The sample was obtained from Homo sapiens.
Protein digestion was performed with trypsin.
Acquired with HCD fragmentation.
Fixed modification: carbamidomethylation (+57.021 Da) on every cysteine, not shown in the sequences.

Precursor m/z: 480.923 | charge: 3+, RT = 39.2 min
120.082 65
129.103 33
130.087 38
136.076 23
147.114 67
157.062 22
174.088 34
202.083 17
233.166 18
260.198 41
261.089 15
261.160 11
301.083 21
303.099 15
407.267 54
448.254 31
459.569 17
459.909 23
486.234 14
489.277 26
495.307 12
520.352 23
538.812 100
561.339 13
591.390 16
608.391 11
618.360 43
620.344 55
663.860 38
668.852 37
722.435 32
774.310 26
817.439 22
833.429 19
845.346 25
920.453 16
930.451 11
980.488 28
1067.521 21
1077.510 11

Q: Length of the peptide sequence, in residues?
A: Its length is 12 residues.

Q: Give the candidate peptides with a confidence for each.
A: NSYVRDDAIFIK (near certain, 99%)

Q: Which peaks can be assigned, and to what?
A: 120.082 [F immonium]; 129.103 [y1-H2O]; 130.087 [y1-NH3]; 136.076 [Y immonium]; 147.114 [y1]; 174.088 [a2]; 202.083 [b2]; 233.166 [internal IF-CO]; 260.198 [y2]; 261.160 [internal IF]; 407.267 [y3]; 486.234 [internal VRDD]; 489.277 [y8++]; 520.352 [y4]; 538.812 [y9++]; 591.390 [y5]; 620.344 [y10++]; 663.860 [y11++]

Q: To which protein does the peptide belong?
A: TNF receptor-associated factor 2 (TRAF2, Q12933), residues 482 to 493.

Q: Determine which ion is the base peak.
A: mz=538.812; ion=y9++; description=the last 9 residues (VRDDAIFIK), charge 2+

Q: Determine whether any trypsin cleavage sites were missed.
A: 1, after R5.

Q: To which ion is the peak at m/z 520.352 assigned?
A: Ion y4 is the peak at m/z 520.352: the last 4 residues (IFIK), charge 1+.